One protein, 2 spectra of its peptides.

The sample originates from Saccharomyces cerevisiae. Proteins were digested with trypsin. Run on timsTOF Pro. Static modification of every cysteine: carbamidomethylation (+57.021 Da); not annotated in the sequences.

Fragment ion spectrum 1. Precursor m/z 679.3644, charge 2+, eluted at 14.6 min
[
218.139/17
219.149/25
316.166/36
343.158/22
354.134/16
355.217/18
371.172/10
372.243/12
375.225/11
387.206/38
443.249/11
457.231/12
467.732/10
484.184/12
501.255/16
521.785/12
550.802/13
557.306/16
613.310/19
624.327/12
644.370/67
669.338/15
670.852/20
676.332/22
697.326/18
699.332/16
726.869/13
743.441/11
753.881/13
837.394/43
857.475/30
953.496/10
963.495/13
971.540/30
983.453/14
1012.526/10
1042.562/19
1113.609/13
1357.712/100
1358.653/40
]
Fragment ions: 644.370 y5 | 743.441 y6 | 857.475 y7 | 971.540 y8 | 1042.562 y9 | 521.785 y9²⁺ | 1113.609 y10 | 557.306 y10²⁺ | 316.166 b3 | 387.206 b4 | 501.255 b5 | 697.326 b7-NH3 | 670.852 prec-NH3²⁺
Plausible peptides: {"IMAANNVVELQR": "99%"}

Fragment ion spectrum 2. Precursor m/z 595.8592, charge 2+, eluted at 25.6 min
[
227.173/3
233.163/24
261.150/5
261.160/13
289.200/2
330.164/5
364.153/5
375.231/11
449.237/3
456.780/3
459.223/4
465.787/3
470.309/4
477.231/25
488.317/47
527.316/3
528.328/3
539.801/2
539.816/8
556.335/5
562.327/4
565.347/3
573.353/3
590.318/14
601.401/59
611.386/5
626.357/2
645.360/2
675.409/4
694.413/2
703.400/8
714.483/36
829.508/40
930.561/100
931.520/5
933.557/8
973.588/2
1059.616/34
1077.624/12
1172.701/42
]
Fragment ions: 375.231 y3 | 488.317 y4 | 601.401 y5 | 714.483 y6 | 829.508 y7 | 930.561 y8 | 465.787 y8²⁺ | 1077.624 y9 | 261.160 b2 | 477.231 b4 | 590.318 b5 | 703.400 b6 | 470.309 y4-H2O | 456.780 y8-H2O²⁺ | 1059.616 y9-H2O | 459.223 b4-H2O | 233.163 a2 | 449.237 a4 | 675.409 a6 | 227.173 IL internal | 330.164 TDI internal
Plausible peptides: {"IFTDILLSLR": "99%"}

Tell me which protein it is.
Sorting nexin MVP1 (MVP1, P40959).

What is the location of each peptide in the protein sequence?
IFTDILLSLR (381-390), IMAANNVVELQR (398-409).

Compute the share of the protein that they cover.
Sequence coverage is 4% (22 of 511 residues).